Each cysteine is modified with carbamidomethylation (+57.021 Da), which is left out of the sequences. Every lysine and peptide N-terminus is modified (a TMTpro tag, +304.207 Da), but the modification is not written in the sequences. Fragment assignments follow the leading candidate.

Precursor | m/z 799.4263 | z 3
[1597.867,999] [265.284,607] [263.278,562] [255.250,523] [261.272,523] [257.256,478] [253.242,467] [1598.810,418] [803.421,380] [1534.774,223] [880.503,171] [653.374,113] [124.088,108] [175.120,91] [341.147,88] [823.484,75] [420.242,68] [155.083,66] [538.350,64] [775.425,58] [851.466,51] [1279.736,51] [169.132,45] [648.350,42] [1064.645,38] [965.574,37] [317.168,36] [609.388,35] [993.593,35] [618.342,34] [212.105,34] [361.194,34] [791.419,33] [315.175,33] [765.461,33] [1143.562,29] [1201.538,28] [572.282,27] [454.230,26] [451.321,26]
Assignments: 420.24 = b1, 451.32 = y1, 538.35 = y2, 618.34 = b3, 653.37 = y3, 775.43 = a5, 803.42 = b5, 823.48 = y5, 880.50 = y6, 993.59 = y7, 1143.56 = b9
Best candidate: DPTGQPGGELM(ox)LGGIDSK
Match confidence: fairly confident
Mass error: +0.9 ppm
Explained intensity: 16%
Protein: Cathepsin D (Ctsd, G3I4W7)
Protein's organism: Cricetulus griseus
Neutral mass: 2395.257 Da

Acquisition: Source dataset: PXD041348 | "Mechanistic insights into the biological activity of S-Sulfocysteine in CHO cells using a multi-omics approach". The analysed material came from Cricetulus griseus. Sample conditions: run type: fraction series; strain: CHO-K1 GS; material: cells; extract: tryptic peptides, high pH reversed-phase fraction; fraction: fraction 2. Enzyme used for proteolysis: trypsin. Recorded on timsTOF Pro.